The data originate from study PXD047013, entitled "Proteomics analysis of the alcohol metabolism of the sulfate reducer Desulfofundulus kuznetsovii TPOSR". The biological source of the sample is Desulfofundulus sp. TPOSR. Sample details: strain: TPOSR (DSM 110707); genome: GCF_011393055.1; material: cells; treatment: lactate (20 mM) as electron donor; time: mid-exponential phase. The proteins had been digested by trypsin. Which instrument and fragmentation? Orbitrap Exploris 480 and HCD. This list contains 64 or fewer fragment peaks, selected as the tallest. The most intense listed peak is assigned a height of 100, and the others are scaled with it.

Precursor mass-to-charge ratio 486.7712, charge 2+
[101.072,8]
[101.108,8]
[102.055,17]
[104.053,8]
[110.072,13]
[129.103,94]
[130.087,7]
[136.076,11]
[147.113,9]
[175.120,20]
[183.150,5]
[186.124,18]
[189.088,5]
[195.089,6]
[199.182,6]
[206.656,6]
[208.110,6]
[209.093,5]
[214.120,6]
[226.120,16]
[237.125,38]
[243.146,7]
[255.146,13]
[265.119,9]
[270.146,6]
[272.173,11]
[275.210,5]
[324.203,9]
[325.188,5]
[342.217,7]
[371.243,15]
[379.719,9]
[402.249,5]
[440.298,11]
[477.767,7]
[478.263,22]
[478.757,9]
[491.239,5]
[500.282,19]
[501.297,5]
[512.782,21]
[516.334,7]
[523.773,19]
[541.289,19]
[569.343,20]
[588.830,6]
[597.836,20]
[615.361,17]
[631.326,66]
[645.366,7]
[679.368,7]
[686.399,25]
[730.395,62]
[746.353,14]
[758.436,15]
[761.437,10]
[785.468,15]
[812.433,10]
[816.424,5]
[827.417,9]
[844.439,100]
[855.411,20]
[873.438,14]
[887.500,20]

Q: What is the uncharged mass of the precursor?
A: Neutral mass: 971.528 Da; formula: (m/z − 1.00728) × 2.

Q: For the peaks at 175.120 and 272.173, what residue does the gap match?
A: Observed difference: 97.053. Matching residue: proline (P). Residue mass: 97.053.

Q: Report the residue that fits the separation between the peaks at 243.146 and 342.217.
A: Gap of 99.071 observed, consistent with residue mass 99.068 for valine (V).

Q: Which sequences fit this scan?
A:
- KNVMEVPR 0.99

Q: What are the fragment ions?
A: 101.11 is a1, 102.06 is immonium E, 104.05 is immonium M, 175.12 is y1, 226.12 is b2-NH3, 243.15 is b2, 255.15 is y2-NH3, 272.17 is y2, 324.20 is b3-H2O, 325.19 is b3-NH3, 342.22 is b3, 371.24 is y3, 477.77 is p-H2O(2+), 500.28 is y4, 631.33 is y5, 730.40 is y6, 827.42 is y7-NH3, 844.44 is y7